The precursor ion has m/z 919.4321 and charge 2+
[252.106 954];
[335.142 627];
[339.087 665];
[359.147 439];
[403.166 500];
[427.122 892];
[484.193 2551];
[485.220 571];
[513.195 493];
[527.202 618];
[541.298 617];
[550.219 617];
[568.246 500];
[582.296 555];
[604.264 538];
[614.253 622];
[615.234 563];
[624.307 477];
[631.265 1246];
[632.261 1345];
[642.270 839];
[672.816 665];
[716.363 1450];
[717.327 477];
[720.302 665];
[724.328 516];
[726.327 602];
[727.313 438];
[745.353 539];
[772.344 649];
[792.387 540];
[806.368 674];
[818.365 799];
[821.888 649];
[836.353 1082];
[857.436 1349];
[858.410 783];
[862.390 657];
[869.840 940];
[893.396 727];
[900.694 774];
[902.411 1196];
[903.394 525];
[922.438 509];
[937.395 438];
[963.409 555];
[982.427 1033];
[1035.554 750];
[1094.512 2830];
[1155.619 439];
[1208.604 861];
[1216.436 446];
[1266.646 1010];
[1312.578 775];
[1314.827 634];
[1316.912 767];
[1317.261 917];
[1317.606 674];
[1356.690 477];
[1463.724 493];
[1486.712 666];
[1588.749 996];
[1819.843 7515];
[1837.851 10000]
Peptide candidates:
  NHTMFILEQEEYQR [good, 85%]
  another sequence or form [speculative, 15%]
Modified residues: none
Formula: C80H120N22O26S
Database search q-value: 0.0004
Peptide ends: one end was not made by the enzyme
Order not shown by the fragments: N1-H2, T3-M4, E8-Q9, E10-R14
Labelled peaks: 252.106 -> b2; 335.142 -> b3-H2O; 484.193 -> b4; 631.265 -> b5; 724.328 -> y5; 727.313 -> b6-NH3; 857.436 -> b7; 963.409 -> y7-H2O; 1094.512 -> y8; 1837.851 -> parent

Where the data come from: Organism: Mus musculus. Sperm lysed in 8 M urea with protease inhibitors, sonicated, BCA-quantified, trypsin-digested, TMT-labelled; UPLC coupled to timsTOF Pro; MaxQuant search against UniProt mouse. Experimental condition: material: sperm from caudal epididymis; time: 8 weeks old; multiplexed genotypes: Tmem232 knockout and wild type. For digestion, trypsin was used. Instrument of acquisition: timsTOF Pro. Where isotope peaks gave a fragment's charge, it was converted to its singly charged m/z.